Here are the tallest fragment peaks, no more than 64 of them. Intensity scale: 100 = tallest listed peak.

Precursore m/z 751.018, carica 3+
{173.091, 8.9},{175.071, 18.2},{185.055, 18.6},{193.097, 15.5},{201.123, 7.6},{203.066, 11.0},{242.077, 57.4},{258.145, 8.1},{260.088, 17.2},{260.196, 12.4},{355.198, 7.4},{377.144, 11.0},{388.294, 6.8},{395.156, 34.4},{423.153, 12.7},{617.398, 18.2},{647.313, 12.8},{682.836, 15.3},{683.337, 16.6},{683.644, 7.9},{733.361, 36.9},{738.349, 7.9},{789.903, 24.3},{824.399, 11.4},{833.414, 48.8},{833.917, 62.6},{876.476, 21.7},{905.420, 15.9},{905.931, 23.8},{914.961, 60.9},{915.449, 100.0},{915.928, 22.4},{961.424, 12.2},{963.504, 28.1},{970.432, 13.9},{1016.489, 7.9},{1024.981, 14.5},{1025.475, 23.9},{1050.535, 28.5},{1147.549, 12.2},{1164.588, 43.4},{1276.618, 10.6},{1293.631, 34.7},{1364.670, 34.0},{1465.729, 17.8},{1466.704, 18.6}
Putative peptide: DSGYYSLTAENSSGSDTQKIK (confidence 99%)
Chemical formula: C94H147N25O39; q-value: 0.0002; From protein: Titin (Ttn, A2ASS6); Taxon: Mus musculus; Precursor neutral mass: 2250.032 Da; Order not shown by the fragments: D1-S2, G14-D16, T17-Q18, I20-K21
Ion assignments: 173.091 [int(TA)]; 175.071 [a2]; 185.055 [b2-18]; 201.123 [int(SL)]; 203.066 [b2]; 242.077 [b3-18]; 260.088 [b3]; 260.196 [y2]; 388.294 [y3]; 395.156 [a4]; 423.153 [b4]; 617.398 [y5]; 647.313 [y12(2+)]; 682.836 [y13(2+)]; 683.337 [y13(2+) iso1]; 733.361 [y14(2+)]; 789.903 [y15(2+)]; 824.399 [y16-18(2+)]; 833.414 [y16(2+)]; 833.917 [y16(2+) iso1]; 876.476 [y8]; 905.931 [y17-18(2+)]; 914.961 [y17(2+)]; 963.504 [y9]; 1016.489 [y19-17(2+)]; 1024.981 [y19(2+)]; 1025.475 [y19(2+) iso1]; 1050.535 [y10]; 1147.549 [y11-17]; 1164.588 [y11]; 1276.618 [y12-17]; 1293.631 [y12]; 1364.670 [y13]; 1465.729 [y14]

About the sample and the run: Species: Mus musculus. Recorded for this sample: material: tibialis anterior muscle (pooled); extract: diGly (K-ε-GG) ubiquitin remnant peptide enrichment. Protein digestion was performed with trypsin. MS/MS on Orbitrap Fusion Lumos, fragmentation by HCD.